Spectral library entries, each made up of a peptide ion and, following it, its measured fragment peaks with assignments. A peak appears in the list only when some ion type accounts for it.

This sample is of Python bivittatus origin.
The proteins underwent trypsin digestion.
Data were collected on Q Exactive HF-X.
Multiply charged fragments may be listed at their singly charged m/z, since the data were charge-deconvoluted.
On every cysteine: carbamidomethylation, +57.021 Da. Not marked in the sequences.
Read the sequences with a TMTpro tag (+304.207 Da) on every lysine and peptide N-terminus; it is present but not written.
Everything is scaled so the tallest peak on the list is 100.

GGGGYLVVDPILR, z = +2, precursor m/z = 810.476
158.0925	1	y1-NH3
175.1191	10	y1
183.1494	3	int PI-CO
211.1442	3	int PI
271.1767	3	y2-NH3
288.2031	1	y2
305.2144	1	intact tag
324.2284	1	int PIL
362.2358	3	b1
419.2573	1	b2
476.2788	1	b3
481.3134	5	y4-NH3
498.3401	100	y4
533.3010	2	b4
596.3409	1	y5-NH3
668.3684	2	a5
696.3640	7	b5
908.5162	8	b7
1007.5844	3	b8
1122.6119	22	b9
1258.7180	1	y12
1619.9451	34	prec
Est. probability: 99%

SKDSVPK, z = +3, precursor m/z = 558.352
305.2145	25	intact tag
392.2464	9	b1
451.3198	12	y1
548.3730	100	y2
734.4745	15	y4
939.5752	32	b3
1026.6080	30	b4
1097.6805	35	a5
1125.6757	36	b5
1673.0417	61	prec
Est. probability: 98%

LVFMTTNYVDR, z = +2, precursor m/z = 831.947
112.0872	5	immonium R-NH3
120.0811	24	immonium F
136.0757	24	immonium Y
158.0925	9	y1-NH3
175.1190	100	y1
273.1193	8	y2-NH3
290.1460	4	y2
305.2144	41	intact tag
390.3037	27	a1
418.2986	61	b1
489.3721	5	a2
517.3671	31	b2
552.2776	7	y4
664.4349	23	b3
666.3173	6	y5
767.3644	5	y6
795.4776	15	b4
1111.6095	8	b7
Est. probability: 99%

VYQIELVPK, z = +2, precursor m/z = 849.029
136.0756	4	immonium Y
292.1289	3	int YQ
305.2142	22	intact tag
376.2877	13	a1
404.2828	32	b1
451.3199	31	y1
534.2553	2	int YQIE
548.3729	100	y2
567.3464	13	b2
647.4411	10	y3
667.4095	3	a3
695.4048	23	b3
760.5308	3	y4
780.4939	3	a4
808.4892	13	b4
889.5672	5	y5
937.5315	28	b5
1002.6501	3	y6
1022.6215	3	a6
1050.6154	32	b6
1121.6890	2	a7
1149.6838	26	b7
Est. probability: 99%